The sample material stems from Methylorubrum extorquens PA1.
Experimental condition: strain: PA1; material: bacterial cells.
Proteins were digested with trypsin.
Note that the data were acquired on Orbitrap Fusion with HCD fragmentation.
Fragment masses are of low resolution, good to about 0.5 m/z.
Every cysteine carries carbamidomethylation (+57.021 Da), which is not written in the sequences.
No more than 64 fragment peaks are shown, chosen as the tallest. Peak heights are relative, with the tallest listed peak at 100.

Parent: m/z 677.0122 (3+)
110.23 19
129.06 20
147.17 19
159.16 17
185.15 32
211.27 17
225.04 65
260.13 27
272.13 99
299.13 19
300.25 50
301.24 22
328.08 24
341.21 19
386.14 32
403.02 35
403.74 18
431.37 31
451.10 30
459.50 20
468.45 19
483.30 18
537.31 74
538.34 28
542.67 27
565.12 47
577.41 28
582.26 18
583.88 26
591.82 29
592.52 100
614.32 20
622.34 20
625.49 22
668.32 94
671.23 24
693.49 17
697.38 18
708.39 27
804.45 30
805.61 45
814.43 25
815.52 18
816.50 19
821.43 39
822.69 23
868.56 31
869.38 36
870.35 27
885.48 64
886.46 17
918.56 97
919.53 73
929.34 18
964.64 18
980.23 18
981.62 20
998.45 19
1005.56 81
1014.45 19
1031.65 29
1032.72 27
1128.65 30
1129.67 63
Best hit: TQAQNGGGGGGLLGGPGLSGAFR (probable)
PTMs: none; Calculated monoisotopic mass: 2028.0137 Da; Error: +0.5 ppm; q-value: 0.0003; Protein: Uncharacterized protein (BK022_27555, A0A1S1NKF1); Location: 172-194; Taxon: Methylorubrum extorquens; Measured neutral mass: 2028.015 Da; Stretches of unproven order: Q2-G11, P16-L18, S19-R23
Matched peaks: {"537.31": "y5+", "804.45": "y8+", "403.02": "y8++", "431.37": "y9++", "918.56": "y10+", "1031.65": "y11+", "964.64": "y22++", "885.48": "b11+", "998.45": "b12+", "582.26": "b6-H2O+", "697.38": "b8-NH3+", "671.23": "parent-H2O+++", "538.34": "y5+ M+1", "886.46": "b11+ M+1"}